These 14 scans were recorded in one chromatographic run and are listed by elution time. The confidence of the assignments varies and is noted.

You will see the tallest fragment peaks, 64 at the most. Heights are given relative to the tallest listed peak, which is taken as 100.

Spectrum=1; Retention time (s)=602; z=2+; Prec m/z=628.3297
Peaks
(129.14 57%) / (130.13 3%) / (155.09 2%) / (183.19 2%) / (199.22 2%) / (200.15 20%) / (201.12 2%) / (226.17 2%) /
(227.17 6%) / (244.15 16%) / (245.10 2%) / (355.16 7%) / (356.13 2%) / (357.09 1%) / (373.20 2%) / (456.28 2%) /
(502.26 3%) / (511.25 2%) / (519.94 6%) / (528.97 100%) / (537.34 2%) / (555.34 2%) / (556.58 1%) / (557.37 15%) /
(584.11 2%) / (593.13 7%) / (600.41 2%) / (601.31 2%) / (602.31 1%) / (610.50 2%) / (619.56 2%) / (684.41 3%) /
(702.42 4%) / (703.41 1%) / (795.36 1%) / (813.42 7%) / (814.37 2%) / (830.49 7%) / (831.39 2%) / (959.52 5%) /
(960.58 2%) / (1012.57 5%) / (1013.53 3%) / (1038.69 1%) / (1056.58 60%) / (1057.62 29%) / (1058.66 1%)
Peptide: AKPEQTVEQ[Deamidated]PK [very high, 99%]
Labelled peaks:
129.14: y1-H2O
183.19: b2-NH3
200.15: b2
227.17: y2-NH3
244.15: y2
355.16: y3-H2O
373.20: y3
502.26: y4
519.94: y9-H2O++
528.97: y9++
593.13: y10++
601.31: y5
619.56: p-H2O++
684.41: y6-H2O
702.42: y6
703.41: y6 isotope
813.42: y7-NH3
814.37: y7-NH3 isotope
830.49: y7
831.39: y7 isotope
959.52: y8
960.58: y8 isotope
1012.57: b9
1013.53: b9 isotope
1056.58: y9
1057.62: y9 isotope

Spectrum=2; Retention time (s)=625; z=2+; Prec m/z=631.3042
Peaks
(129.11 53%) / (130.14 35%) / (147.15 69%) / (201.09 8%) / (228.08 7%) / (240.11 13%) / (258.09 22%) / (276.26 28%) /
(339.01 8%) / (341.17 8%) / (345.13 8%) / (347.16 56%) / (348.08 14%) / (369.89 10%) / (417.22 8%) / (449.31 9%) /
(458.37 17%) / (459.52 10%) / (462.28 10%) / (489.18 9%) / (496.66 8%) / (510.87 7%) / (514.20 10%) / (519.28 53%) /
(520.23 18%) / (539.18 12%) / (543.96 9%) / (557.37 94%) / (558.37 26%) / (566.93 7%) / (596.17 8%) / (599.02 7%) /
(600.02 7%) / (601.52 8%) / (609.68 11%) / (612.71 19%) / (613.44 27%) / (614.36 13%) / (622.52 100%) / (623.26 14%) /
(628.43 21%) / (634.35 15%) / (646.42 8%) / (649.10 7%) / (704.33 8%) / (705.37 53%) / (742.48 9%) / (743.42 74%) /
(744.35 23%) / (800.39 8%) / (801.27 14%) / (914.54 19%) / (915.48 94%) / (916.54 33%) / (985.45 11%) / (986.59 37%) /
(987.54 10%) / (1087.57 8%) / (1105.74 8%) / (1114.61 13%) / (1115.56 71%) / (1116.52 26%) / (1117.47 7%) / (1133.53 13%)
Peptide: RALTDAN[Deamidated]GDAEK [very high, 98%]
Labelled peaks:
129.11: a1
147.15: y1
228.08: b2
276.26: y2
341.17: b3
347.16: y3
458.37: b9++
462.28: y4
519.28: y5
520.23: y5 isotope
557.37: b5
558.37: b5 isotope
622.52: p-H2O++
628.43: b6
634.35: y6
705.37: y7
743.42: b7
744.35: b7 isotope
800.39: b8
915.48: b9
916.54: b9 isotope
986.59: b10
987.54: b10 isotope
1087.57: y11-H2O or a11
1115.56: b11
1116.52: b11 isotope

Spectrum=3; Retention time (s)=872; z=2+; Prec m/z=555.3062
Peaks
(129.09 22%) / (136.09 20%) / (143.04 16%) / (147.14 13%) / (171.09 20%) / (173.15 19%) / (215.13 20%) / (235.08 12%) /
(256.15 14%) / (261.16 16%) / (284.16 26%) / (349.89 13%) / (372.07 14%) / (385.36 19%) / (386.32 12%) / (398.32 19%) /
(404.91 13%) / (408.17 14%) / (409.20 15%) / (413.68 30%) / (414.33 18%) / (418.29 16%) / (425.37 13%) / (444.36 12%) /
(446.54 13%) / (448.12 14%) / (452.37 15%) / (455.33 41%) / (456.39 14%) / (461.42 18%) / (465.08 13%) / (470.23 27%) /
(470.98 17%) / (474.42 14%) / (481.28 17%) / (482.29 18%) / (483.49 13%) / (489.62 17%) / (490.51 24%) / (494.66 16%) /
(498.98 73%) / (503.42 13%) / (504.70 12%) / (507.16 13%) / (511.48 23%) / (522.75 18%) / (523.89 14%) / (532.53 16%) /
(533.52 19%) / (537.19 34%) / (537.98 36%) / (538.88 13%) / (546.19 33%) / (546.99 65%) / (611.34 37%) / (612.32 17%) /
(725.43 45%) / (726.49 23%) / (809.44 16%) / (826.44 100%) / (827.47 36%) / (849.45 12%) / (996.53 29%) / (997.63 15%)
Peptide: LGITNGVGHNK [very high, 99%]
Labelled peaks:
129.09: y1-H2O
143.04: a2
147.14: y1
171.09: b2
256.15: a3
261.16: y2
284.16: b3
385.36: b4
398.32: y3
413.68: y8++
455.33: y4
456.39: y4 isotope
470.23: y9++
481.28: b5-H2O
482.29: b5-NH3 or b10++
498.98: y10++
546.19: p-H2O++
611.34: y6
612.32: y6 isotope
725.43: y7
726.49: y7 isotope
809.44: y8-NH3
826.44: y8
827.47: y8 isotope
849.45: b9
996.53: y10
997.63: y10 isotope

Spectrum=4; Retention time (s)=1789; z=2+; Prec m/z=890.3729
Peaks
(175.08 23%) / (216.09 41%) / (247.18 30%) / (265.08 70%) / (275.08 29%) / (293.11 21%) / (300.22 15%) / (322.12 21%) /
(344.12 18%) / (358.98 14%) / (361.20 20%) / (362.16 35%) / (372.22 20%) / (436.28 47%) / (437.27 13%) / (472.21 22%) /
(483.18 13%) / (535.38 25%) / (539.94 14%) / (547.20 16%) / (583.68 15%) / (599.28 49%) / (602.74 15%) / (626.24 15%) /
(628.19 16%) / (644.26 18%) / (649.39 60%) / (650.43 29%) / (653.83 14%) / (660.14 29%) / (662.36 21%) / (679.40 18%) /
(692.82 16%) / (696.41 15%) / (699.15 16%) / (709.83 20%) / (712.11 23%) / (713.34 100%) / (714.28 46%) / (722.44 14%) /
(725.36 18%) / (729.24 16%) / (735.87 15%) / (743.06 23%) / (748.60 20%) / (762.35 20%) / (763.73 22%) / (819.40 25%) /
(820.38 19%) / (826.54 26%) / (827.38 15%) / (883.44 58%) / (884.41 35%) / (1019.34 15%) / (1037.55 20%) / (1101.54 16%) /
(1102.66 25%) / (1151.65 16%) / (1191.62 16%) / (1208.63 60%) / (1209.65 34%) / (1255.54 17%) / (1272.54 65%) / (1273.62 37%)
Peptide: EYSQGNW[Dioxidation]GINYNM[Oxidation]R [high, 90%]
Labelled peaks:
175.08: y1
265.08: a2
275.08: b2-H2O
293.11: b2
322.12: y2
362.16: b3-H2O
436.28: y3
437.27: y3 isotope
547.20: b5-H2O
599.28: y4
662.36: b6-NH3
679.40: b6
713.34: y5
714.28: y5 isotope
826.54: y6
827.38: y6 isotope
883.44: y7
884.41: y7 isotope
1101.54: y8
1255.54: y10-NH3
1272.54: y10
1273.62: y10 isotope

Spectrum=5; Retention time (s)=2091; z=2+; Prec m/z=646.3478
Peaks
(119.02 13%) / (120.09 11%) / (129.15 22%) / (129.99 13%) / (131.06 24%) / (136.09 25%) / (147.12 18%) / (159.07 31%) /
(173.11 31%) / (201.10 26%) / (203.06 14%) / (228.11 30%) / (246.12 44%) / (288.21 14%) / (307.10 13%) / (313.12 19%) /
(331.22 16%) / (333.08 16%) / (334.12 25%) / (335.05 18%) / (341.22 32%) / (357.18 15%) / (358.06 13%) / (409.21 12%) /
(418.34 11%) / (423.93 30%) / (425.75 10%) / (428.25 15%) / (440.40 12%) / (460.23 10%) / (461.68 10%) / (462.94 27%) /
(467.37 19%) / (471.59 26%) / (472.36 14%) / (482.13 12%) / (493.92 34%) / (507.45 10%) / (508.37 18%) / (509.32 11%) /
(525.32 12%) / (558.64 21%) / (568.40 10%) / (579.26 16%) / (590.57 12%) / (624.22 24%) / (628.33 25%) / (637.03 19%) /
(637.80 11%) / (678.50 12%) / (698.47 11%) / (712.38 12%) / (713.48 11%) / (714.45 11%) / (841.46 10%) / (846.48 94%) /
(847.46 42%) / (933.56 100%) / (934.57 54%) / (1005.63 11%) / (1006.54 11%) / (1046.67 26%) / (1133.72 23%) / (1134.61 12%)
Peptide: SASISPAVAVFDK [very high, 99%]
Labelled peaks:
120.09: Imm-F
129.15: y1-H2O
131.06: a2
147.12: y1
159.07: b2
228.11: b3-H2O
246.12: b3
331.22: a4
341.22: b4-H2O
409.21: y3
418.34: a5
423.93: y8++
428.25: b5-H2O
467.37: y9++
508.37: y4
525.32: b6-H2O
579.26: y5
678.50: y6
846.48: y8
847.46: y8 isotope
933.56: y9
934.57: y9 isotope
1046.67: y10
1133.72: y11
1134.61: y11 isotope

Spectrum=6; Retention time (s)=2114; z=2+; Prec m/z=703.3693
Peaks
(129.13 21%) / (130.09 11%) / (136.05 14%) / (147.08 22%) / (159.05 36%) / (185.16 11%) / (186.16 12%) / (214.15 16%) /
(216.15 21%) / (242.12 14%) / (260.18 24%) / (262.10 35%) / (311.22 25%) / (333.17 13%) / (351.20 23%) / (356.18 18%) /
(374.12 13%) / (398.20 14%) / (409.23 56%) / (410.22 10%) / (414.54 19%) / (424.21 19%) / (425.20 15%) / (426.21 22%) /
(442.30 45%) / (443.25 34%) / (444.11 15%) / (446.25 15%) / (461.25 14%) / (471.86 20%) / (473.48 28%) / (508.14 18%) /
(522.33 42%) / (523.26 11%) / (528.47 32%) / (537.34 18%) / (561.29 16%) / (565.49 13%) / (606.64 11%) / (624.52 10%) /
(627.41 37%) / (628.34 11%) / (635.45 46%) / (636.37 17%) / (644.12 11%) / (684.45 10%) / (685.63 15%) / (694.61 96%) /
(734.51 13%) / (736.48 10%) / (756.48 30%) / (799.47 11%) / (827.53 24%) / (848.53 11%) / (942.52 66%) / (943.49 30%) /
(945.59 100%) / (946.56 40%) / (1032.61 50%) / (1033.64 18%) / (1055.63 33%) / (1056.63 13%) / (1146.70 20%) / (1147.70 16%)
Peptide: TGTNSPNVLLFDK [very high, 99%]
Labelled peaks:
129.13: y1-H2O
147.08: y1
159.05: b2
242.12: b3-H2O
260.18: b3
262.10: y2
356.18: b4-H2O
374.12: b4
409.23: y3
410.22: y3 isotope
461.25: b5
473.48: y8++
522.33: y4
523.26: y4 isotope
624.52: y11++
635.45: y5
636.37: y5 isotope
694.61: p-H2O++
734.51: y6
848.53: y7
945.59: y8
946.56: y8 isotope
1032.61: y9
1033.64: y9 isotope
1146.70: y10
1147.70: y10 isotope

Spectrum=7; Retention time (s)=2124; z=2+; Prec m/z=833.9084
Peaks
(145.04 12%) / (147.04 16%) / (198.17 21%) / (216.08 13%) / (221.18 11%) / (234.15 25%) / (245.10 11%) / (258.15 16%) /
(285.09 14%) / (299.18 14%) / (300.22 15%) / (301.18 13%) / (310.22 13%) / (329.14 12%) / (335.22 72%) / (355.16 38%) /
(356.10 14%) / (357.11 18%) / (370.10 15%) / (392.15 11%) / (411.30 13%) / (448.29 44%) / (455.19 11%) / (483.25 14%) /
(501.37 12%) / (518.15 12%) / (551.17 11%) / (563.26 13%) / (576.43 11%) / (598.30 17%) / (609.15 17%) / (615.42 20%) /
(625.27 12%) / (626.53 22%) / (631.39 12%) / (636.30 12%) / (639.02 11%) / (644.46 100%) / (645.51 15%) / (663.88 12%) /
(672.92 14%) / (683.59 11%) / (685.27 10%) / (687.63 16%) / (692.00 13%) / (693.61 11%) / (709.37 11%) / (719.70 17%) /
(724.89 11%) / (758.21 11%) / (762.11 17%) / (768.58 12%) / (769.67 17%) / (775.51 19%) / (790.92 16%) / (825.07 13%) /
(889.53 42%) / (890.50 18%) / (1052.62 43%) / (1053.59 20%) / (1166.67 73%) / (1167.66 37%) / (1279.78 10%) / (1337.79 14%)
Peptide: GSAN[Deamidated]GINYNMPVITSK [high, 95%]
Labelled peaks:
145.04: b2
147.04: y1
198.17: b3-H2O
216.08: b3
234.15: y2
335.22: y3
370.10: b5-H2O
448.29: y4
483.25: b6-H2O
501.37: b6
598.30: b7-NH3
615.42: b7
644.46: y6
645.51: y6 isotope
762.11: y14++
775.51: y7
825.07: p-H2O++
889.53: y8
890.50: y8 isotope
1052.62: y9
1053.59: y9 isotope
1166.67: y10
1167.66: y10 isotope
1279.78: y11

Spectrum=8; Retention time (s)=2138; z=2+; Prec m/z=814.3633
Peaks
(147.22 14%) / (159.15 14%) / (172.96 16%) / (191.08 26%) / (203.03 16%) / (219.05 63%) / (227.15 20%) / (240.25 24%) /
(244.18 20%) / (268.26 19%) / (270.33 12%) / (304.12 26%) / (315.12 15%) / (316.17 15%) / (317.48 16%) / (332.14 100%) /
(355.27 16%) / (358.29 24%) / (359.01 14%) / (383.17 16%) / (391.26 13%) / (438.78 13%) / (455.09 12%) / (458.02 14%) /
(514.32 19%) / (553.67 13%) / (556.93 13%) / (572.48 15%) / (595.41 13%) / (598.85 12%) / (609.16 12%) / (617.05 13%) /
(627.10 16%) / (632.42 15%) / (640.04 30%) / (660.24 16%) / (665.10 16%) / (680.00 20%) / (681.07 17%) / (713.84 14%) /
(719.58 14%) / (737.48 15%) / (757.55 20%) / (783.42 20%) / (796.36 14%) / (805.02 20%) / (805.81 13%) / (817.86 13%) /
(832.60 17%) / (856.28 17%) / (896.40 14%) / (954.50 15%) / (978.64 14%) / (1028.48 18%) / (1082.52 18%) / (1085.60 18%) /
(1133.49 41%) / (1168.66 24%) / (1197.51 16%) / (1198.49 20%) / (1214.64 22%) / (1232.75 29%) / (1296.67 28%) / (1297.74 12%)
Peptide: M[Oxidation]AIVDADLMM[Dioxidation]NMPK [very low, 35%]; M[Oxidation]AIVDADLM[Dioxidation]MNMPK [very low, 25%]; M[Oxidation]AIVDADLMMNM[Dioxidation]PK [very low, 25%]
These differ only in where the modification sits.
Labelled peaks (best match):
147.22: y1
191.08: a2
219.05: b2
227.15: y2-NH3
244.18: y2
304.12: a3
332.14: b3
358.29: y3-NH3
640.04: y11-H2O++
783.42: y6
896.40: y7
1082.52: y9
1197.51: y10
1296.67: y11
1297.74: y11 isotope

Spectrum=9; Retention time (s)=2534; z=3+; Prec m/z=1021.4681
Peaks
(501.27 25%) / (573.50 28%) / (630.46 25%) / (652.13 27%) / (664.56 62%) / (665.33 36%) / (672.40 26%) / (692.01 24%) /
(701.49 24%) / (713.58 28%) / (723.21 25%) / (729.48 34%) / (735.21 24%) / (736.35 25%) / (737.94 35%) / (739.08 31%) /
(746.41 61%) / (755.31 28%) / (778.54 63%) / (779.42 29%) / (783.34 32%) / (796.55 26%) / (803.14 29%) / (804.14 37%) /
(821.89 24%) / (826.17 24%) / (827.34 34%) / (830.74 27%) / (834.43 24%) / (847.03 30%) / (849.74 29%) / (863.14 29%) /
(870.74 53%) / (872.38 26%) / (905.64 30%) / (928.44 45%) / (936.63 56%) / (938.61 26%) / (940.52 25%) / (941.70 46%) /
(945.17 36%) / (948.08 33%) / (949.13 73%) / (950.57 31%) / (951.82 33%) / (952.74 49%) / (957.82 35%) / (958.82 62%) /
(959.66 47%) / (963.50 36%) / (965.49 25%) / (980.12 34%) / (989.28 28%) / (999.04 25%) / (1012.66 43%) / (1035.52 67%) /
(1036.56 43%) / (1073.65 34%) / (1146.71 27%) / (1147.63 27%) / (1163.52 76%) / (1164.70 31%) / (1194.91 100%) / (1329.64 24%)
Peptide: TLNSLNNINTNEYMYLQEQNGNSSSGR isolated at M+1 [very low, 35%]; TLNSLNNINTN[Deamidated]EYMYLQEQNGNSSSGR [very low, 5%]; TLNSLNNIN[Deamidated]TNEYMYLQEQNGNSSSGR [very low, 5%]
The extra dalton could be deamidation or an isotope peak.
Labelled peaks (best match):
664.56: y7
746.41: b13++
778.54: y8
779.42: y8 isotope
803.14: b14-H2O++
870.74: b8
989.28: y17++
1035.52: y10
1036.56: y10 isotope
1146.71: y11-NH3
1163.52: y11
1164.70: y11 isotope

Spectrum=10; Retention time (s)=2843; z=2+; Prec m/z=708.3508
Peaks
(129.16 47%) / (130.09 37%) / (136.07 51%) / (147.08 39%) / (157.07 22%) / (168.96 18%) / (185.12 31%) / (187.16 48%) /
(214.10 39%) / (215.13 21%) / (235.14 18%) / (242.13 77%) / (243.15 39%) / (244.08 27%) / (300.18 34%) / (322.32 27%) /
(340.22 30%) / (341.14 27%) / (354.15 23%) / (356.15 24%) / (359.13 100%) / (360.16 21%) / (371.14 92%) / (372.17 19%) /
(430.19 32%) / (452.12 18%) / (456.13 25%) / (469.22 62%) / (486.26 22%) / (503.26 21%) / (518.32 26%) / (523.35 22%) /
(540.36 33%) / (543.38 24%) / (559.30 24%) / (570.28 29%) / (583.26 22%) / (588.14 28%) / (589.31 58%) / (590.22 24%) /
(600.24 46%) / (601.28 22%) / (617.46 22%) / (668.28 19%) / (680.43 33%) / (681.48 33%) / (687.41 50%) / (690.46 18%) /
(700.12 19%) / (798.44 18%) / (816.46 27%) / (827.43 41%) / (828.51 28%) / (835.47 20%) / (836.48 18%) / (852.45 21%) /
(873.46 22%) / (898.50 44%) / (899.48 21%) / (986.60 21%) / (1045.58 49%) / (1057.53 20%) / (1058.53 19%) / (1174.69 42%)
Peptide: [Formyl]-NVEFAFHLAPDK [high, 90%]
Labelled peaks:
129.16: y1-H2O
147.08: y1
214.10: a2
242.13: b2
354.15: b3-NH3
359.13: y3
360.16: y3 isotope
371.14: b3
372.17: b3 isotope
430.19: y4
518.32: b4
523.35: y9++
543.38: y5
589.31: b5
590.22: b5 isotope
680.43: y6
827.43: y7
828.51: y7 isotope
873.46: b7
898.50: y8
899.48: y8 isotope
986.60: b8
1045.58: y9
1057.53: b9
1174.69: y10

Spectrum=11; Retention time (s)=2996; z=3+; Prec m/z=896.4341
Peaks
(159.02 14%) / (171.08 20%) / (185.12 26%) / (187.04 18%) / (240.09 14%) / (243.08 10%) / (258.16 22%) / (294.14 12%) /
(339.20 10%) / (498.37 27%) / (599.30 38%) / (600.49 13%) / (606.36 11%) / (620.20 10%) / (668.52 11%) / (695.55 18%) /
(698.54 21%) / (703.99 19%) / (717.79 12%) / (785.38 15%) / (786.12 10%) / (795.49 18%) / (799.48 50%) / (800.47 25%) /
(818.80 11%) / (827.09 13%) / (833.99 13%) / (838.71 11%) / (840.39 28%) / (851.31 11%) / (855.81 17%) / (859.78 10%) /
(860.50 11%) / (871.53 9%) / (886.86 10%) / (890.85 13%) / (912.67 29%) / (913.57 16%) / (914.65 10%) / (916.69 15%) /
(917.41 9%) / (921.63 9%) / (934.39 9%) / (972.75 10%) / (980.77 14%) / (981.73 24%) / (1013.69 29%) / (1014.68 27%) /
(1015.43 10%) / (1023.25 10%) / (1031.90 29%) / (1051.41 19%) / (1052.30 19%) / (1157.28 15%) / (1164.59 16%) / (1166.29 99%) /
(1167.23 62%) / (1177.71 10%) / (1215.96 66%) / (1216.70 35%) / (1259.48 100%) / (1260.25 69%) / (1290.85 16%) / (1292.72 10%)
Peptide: GISVDGD[Dehydrated]TEIERPADDNGPFAALAFK [low, 40%]; GISVD[Dehydrated]GDTEIERPADDNGPFAALAFK [low, 40%]; GISVDGDT[Dehydrated]EIERPADDNGPFAALAFK [very low, 5%]
These differ only in where the modification sits.
Labelled peaks (best match):
171.08: b2
240.09: b3-H2O or y4++
258.16: b3
294.14: y2
339.20: b4-H2O
620.20: y6
717.79: y14++
795.49: y15++
827.09: b16++
912.67: b18++
916.69: y17++
921.63: y9
1031.90: y19++
1166.29: y22++
1215.96: y23++
1259.48: y24++

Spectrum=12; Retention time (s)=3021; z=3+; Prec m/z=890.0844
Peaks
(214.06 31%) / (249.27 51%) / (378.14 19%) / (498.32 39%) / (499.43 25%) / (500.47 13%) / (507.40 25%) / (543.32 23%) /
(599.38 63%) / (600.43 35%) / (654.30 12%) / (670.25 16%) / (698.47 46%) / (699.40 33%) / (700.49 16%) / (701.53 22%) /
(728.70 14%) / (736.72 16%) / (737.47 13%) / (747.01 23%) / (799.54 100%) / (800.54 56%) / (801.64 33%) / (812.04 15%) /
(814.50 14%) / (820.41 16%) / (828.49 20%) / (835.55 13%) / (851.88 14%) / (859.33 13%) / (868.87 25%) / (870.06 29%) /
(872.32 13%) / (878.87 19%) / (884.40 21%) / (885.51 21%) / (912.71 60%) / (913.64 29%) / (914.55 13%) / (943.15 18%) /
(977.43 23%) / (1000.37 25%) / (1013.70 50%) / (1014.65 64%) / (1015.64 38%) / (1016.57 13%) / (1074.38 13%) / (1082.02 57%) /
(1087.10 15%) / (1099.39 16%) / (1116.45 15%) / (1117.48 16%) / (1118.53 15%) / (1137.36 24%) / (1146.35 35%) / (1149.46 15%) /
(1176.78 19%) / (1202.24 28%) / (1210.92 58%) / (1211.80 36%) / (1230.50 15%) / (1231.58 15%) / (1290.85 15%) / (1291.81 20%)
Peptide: TM[Oxidation]EEYNDTDIQNYTLTVTPILR with a sodium ion in place of a proton (+21.982 Da); the site is not settled [high, 90%]
Labelled peaks:
249.27: b2
378.14: b3
498.32: y4
507.40: y9++ or b4
599.38: y5
670.25: b5
698.47: y6
747.01: b12++
799.54: y7
800.54: y7 isotope
828.49: b13++
870.06: b14-H2O++
878.87: b14++
884.40: p-H2O+++
912.71: y8
913.64: y8 isotope
943.15: y16++
1000.37: b8
1013.70: y9
1082.02: y18++
1137.36: b9
1146.35: y19++
1176.78: y10
1210.92: y20++
1290.85: y11

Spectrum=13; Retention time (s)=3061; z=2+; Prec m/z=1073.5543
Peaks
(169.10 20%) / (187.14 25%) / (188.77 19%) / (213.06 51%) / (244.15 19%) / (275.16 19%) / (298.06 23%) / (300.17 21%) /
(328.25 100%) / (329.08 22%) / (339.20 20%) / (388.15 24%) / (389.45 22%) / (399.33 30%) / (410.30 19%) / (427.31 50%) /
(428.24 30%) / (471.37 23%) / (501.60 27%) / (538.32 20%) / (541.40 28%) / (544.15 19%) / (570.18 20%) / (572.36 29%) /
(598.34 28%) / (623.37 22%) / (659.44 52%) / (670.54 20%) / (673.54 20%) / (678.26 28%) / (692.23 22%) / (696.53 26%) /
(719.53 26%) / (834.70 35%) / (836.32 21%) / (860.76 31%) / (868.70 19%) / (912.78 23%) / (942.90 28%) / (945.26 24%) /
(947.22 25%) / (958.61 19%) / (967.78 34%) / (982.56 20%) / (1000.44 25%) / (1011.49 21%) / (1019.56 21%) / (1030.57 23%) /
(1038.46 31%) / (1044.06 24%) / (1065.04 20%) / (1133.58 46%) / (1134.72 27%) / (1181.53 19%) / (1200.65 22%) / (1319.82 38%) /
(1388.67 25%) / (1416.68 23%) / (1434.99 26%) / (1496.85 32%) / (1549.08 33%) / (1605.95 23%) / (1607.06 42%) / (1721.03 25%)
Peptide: [Formyl]-LADVNGDNSVDAIDFALIKK [high, 90%]
Labelled peaks:
213.06: b2
275.16: y2
300.17: a3
328.25: b3
388.15: y3
399.33: a4
427.31: b4
501.60: y4
541.40: b5
572.36: y5
598.34: b6
696.53: b7-NH3
719.53: y6
834.70: y7
860.76: y16++
967.78: y18++
1133.58: y10
1134.72: y10 isotope
1181.53: b12-H2O
1319.82: y12
1549.08: y14
1605.95: y15

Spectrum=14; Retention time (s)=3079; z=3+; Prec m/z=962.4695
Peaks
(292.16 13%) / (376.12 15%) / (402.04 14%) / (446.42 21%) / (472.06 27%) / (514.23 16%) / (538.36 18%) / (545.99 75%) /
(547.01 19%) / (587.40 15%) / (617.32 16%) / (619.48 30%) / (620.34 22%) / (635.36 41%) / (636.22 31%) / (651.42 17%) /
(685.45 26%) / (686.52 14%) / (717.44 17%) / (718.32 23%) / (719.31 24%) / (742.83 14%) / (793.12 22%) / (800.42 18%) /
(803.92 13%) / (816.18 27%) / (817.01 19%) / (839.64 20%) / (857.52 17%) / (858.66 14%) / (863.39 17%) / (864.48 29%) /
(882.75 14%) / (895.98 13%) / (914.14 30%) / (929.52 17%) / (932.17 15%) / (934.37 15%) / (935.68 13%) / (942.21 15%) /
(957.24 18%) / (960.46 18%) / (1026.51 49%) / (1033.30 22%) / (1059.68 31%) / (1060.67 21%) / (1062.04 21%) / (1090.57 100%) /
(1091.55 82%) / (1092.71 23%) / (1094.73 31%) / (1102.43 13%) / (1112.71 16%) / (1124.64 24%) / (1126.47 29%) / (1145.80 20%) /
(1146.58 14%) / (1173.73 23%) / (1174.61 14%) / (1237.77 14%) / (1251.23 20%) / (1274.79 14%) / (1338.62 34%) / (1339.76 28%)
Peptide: YKELTPDLVIMDITM[Dioxidation]PEM[Oxidation]DGVTAVR [very low, 25%]; YKELTPDLVIM[Dioxidation]DITMPEM[Oxidation]DGVTAVR [very low, 15%]
These differ only in where the modification sits.
Labelled peaks (best match):
292.16: b2
446.42: y4
545.99: y10++
617.32: b5-H2O
635.36: b5
717.44: y7
857.52: y15++
864.48: y8
914.14: y16++
960.46: b8
1059.68: b9
1060.67: b9 isotope
1090.57: y10
1091.55: y10 isotope
1126.47: y20++

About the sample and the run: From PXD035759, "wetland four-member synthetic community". A four-species synthetic wetland community (cellulolytic fermenter, sulfate reducer, hydrogenotrophic and acetoclastic methanogens) was grown on cellulose for 7 days, with or without daily sulfate addition, to study cross-feeding and the response to sulfate intrusion. Sample conditions: organism: Ruminiclostridium cellulolyticum + Desulfovibrio vulgaris + Methanospirillum hungatei + Methanosaeta concilii; strain: H10 + Hildenborough + JF-1 + GP6; material: cells (quad-culture cell pellet); medium: modified VM medium with 10 g/L cellulose. Digestion protease: trypsin. Instrument used: LTQ Orbitrap Elite. Fragmentation used: HCD. MS2 resolution: low (0.5 m/z tolerance).